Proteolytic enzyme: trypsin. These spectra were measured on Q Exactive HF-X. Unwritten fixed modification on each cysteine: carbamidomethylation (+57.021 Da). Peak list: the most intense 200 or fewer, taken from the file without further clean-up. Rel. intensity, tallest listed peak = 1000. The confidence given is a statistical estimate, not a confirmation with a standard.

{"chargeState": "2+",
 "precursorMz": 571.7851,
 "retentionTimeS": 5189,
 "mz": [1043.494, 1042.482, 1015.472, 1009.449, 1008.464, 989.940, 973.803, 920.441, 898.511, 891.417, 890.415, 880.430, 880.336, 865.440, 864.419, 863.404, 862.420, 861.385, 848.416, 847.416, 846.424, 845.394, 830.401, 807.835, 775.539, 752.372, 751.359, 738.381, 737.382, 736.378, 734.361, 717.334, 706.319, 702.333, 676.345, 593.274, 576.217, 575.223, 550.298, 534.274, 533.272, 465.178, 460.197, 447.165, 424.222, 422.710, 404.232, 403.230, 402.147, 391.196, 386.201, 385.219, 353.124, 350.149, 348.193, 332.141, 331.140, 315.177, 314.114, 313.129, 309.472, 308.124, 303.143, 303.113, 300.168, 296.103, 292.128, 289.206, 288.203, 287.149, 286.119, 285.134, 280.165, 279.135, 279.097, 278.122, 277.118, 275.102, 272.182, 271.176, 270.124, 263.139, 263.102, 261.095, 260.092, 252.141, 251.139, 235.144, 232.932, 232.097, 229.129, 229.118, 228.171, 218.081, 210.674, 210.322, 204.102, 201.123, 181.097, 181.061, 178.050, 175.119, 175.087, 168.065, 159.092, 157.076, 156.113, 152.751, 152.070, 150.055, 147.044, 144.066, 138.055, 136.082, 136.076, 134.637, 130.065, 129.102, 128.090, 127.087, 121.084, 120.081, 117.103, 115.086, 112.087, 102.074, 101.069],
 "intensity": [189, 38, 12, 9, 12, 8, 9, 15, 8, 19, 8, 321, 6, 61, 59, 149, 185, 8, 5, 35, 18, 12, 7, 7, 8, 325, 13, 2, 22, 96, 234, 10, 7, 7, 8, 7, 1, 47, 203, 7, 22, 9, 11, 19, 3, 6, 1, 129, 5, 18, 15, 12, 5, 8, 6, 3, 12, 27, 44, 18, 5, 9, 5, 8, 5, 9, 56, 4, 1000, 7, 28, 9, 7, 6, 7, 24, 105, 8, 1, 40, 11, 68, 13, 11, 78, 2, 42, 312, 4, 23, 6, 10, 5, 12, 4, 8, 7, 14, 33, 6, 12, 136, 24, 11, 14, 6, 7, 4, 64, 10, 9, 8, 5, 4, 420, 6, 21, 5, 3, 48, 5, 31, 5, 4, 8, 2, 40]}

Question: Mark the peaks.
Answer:
  175.119 y1 +R
  288.203 y2 +L
  403.230 y3 +D
  550.298 y4 +F
  752.372 y5 +W[+15.9949]
  880.430 y6 +Q
  1043.494 y7 +Y
  263.139 b2 +VY
  391.196 b3 +Q
  593.274 b4 +W[+15.9949]
  271.176 y2-NH3
  385.219 y3-H2O
  386.201 y3-NH3
  533.272 y4-NH3
  734.361 y5-H2O
  862.420 y6-H2O
  863.404 y6-NH3
  235.144 a2
  201.123 internal-DL-CO
  229.118 internal-DL
  263.102 internal-FD
  292.128 internal-YQ
  303.143 internal-QW[+15.9949]-CO
  331.140 internal-QW[+15.9949]
  350.149 internal-W[+15.9949]F
  465.178 internal-W[+15.9949]FD
  112.087 imm(R-NH3)
  120.081 imm(F)
  136.076 imm(Y)
  159.092 imm(W)
  121.084 imm(F) iso1
  272.182 y2-NH3 iso1
  289.206 y2 iso1
  332.141 internal-QW[+15.9949] iso1
  404.232 y3 iso1
  534.274 y4-NH3 iso1

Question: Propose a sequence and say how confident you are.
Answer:
  VYQW[+15.9949]FDLR (confidence 0.90)